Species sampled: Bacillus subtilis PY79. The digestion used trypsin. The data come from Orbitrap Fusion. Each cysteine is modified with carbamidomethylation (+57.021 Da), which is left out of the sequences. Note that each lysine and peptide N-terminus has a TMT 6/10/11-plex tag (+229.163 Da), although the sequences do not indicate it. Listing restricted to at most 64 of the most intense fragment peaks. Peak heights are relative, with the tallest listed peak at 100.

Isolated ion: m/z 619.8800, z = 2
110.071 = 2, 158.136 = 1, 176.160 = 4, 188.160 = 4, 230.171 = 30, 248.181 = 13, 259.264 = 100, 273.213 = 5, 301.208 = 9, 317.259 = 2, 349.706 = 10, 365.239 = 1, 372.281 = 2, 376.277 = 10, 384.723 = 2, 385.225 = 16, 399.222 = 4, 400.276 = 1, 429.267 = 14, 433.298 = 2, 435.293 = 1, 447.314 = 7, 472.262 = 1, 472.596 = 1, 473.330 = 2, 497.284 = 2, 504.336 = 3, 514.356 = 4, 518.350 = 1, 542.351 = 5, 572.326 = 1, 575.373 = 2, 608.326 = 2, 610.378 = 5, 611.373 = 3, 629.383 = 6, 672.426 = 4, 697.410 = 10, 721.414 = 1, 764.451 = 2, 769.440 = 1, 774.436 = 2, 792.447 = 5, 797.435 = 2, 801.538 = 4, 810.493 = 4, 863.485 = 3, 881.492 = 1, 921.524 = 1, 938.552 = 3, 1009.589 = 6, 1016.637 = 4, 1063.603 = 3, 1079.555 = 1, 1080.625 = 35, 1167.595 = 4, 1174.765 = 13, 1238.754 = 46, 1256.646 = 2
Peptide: AQISYAK
How sure: 99%
PTMs: only the fixed ones
Formula: C51[13C]8H97N11[15N]2O15
Calculated monoisotopic mass: 1237.7436 Da
Intensity explained: 40%
Cleavages seen: 6 of 6
Organism: Bacillus subtilis
Residues the ladder does not order: none
Peak assignments:
m/z 230.17: whole tag
m/z 273.21: a1
m/z 301.21: b1
m/z 376.28: y1
m/z 429.27: b2
m/z 447.31: y2
m/z 514.36: a3
m/z 542.35: b3
m/z 610.38: y3
m/z 611.37: parent-NH3++
m/z 629.38: b4
m/z 697.41: y4
m/z 764.45: a5
m/z 774.44: b5-H2O
m/z 792.45: b5
m/z 810.49: y5
m/z 863.49: b6
m/z 921.52: y6-NH3
m/z 938.55: y6
m/z 1238.75: parent